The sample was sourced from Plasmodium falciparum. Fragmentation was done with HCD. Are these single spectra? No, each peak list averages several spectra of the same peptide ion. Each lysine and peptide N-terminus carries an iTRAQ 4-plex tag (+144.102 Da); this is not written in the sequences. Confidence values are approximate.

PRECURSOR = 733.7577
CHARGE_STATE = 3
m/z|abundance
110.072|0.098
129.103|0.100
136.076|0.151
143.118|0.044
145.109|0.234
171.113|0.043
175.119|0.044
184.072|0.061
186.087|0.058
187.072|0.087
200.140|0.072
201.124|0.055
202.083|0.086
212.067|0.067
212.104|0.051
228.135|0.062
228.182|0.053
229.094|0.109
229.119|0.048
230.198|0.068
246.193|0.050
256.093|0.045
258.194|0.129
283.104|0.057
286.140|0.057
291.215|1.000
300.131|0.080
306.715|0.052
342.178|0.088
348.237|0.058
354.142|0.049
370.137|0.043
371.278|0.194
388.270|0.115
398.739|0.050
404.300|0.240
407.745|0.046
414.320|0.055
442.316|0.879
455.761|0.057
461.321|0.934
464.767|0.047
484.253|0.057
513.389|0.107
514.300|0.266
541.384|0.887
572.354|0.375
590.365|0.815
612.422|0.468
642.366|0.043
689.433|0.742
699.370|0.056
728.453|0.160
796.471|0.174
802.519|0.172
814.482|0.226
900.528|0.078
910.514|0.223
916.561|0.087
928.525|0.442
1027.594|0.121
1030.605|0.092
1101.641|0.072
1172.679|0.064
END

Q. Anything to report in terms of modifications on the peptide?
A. No, there is none to report.

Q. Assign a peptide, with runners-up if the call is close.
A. ILAVADSNVAANNLVEGLK (99%)

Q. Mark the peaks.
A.
291.215: y1
404.300: y2
461.321: y3
590.365: y4
689.433: y5
802.519: y6
916.561: y7
1030.605: y8
1101.641: y9
1172.679: y10
258.194: b1
371.278: b2
442.316: b3
541.384: b4
612.422: b5
814.482: b7
928.525: b8
1027.594: b9
572.354: y4-H2O
796.471: b7-H2O
910.514: b8-H2O
230.198: a1
414.320: a3
513.389: a4
900.528: a8
143.118: internal-AV-CO
171.113: internal-AV
184.072: internal-SN-H2O
186.087: internal-AN
187.072: internal-AD
200.140: internal-NL-CO
201.124: internal-VE-CO
202.083: internal-SN
228.135: internal-NL
229.094: internal-NN
229.119: internal-VE
286.140: internal-VAD
300.131: internal-ANN
342.178: internal-NNL
145.109: tag ion

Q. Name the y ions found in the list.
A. y1, y2, y3, y4, y5, y6, y7, y8, y9 and y10.

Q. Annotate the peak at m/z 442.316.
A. The ion observed at m/z 442.316 is b3. It represents the first 3 residues (ILA), charge 1+.